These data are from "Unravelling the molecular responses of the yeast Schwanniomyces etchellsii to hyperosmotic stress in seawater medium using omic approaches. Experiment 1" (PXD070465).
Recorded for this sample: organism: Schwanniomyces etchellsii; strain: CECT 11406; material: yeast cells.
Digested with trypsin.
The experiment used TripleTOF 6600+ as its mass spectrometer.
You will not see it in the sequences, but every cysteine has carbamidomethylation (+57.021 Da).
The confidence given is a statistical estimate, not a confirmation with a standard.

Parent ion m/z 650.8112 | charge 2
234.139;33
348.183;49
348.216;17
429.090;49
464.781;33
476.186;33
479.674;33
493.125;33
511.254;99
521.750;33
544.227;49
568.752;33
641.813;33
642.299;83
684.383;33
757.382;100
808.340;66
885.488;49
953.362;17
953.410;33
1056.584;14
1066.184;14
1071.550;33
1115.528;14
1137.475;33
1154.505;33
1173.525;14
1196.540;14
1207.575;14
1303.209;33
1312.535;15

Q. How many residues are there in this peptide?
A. The peptide has 11 residues.

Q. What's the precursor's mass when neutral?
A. 1299.608 Da, calculated as (m/z − 1.00728) × 2.

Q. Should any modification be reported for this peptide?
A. No.

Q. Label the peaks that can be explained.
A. 348.183 = y3 +NSK, 511.254 = y4 +Y, 757.382 = y6 +FV, 885.488 = y7 +K, 1071.550 = y9 +GE, 544.227 = b5, 1154.505 = b10, 1137.475 = b10-NH3, 568.752 = b10-H2O++, 641.813 = p-H2O++, 642.299 = p-NH3++

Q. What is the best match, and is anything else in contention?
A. DNGEKFVYNSK [secure]